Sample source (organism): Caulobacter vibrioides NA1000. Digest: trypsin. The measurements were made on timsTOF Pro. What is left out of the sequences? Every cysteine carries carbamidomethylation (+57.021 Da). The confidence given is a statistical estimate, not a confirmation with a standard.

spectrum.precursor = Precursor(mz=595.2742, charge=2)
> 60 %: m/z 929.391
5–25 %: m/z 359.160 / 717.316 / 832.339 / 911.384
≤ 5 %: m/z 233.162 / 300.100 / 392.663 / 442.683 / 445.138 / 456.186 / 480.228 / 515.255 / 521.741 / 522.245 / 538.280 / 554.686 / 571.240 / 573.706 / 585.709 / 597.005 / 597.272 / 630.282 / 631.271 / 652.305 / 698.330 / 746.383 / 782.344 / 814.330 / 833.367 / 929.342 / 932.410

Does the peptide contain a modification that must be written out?
The answer is no.

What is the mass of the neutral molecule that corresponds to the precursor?
Evaluating 2 × (m/z − 1.00728) gives 1188.534 Da.

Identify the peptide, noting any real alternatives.
* FLPDSDRPNE: 0.99

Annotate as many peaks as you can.
ion	m/z
a2	233.162
y4	515.255
y5	630.282
y6	717.316
y7-H2O	814.330
y7	832.339
y8-H2O	911.384
y8	929.391

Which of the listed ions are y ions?
y4, y5, y6, y7 and y8.

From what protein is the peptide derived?
Histidine--tRNA ligase (hisS, Q9A2P3), residues 66 to 75.

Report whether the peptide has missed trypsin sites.
No, none.